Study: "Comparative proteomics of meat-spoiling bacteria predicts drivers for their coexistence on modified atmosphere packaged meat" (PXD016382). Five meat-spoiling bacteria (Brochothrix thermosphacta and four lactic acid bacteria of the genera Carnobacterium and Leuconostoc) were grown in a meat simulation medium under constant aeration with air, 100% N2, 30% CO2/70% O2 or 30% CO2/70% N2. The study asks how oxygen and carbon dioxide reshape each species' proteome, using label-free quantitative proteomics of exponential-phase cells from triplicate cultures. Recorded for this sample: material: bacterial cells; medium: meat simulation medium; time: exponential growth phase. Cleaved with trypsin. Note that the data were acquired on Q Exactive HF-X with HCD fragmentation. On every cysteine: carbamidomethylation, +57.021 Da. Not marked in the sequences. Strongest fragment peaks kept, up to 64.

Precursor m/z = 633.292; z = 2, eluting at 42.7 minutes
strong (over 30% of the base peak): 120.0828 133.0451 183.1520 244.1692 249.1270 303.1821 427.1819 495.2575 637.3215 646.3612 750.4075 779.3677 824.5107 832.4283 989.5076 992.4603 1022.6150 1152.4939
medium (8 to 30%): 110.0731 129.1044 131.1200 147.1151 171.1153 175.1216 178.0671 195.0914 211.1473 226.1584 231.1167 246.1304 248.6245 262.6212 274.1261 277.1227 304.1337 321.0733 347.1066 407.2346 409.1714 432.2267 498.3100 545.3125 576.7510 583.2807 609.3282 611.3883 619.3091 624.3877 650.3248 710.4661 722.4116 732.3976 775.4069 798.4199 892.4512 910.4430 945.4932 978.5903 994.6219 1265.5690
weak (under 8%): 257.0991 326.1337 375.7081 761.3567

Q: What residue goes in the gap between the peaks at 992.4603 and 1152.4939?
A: The distance between the peaks is 160.0336, which fits the residue mass of cysteine (C) with carbamidomethylation, 160.0306.

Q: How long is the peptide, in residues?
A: Peptide length = 10 residues.

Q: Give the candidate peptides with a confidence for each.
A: {"ICCGETLEQR": 0.99}

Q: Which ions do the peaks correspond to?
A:
* 992.4603 = y8
* 832.4283 = y7
* 646.3612 = y5
* 133.0451 = C(cam) immonium
* 1152.4939 = y9
* 303.1821 = y2
* 432.2267 = y3
* 545.3125 = y4
* 274.1261 = b2
* 175.1216 = y1
* 775.4069 = y6
* 576.7510 = y9++
* 246.1304 = a2
* 347.1066 = int(CGE)

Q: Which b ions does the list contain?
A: b2.